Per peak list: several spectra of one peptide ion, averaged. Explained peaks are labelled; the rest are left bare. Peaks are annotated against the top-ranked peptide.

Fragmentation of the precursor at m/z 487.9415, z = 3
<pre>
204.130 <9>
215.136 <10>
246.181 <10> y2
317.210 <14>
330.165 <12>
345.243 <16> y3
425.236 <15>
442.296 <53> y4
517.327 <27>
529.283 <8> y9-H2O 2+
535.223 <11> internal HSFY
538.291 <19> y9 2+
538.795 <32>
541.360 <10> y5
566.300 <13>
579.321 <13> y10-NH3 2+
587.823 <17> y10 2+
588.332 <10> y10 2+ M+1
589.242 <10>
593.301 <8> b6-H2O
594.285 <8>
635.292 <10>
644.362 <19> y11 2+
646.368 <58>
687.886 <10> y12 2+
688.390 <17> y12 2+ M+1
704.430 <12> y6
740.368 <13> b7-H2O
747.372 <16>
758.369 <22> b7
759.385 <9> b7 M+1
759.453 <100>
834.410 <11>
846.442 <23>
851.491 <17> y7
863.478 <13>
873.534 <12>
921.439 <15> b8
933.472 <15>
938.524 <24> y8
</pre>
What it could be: {"SSLVHSFYVPVVK": "very strong"}
Elemental formula: C70H108N16O18 | Calculated mass: 1460.8028 Da | Matched intensity: 45% | Bond coverage: 11 of 12

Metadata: The sample was sourced from Zea mays. Ions fragmented via CID.